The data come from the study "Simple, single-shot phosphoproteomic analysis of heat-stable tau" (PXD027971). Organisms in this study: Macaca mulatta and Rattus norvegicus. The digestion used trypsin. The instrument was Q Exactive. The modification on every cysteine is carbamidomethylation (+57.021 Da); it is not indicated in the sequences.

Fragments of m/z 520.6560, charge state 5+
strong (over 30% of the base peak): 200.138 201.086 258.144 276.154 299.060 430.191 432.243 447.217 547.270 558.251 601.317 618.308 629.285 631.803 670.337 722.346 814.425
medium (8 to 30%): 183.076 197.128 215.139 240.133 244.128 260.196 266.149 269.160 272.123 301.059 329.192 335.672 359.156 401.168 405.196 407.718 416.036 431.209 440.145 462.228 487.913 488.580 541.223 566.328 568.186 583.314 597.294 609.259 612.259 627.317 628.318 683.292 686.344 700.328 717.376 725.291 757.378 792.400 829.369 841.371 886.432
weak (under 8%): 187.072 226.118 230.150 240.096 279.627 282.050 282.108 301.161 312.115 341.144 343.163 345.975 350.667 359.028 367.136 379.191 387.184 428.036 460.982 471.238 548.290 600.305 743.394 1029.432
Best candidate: no peptide assigned
Precursor neutral mass: 2598.244 Da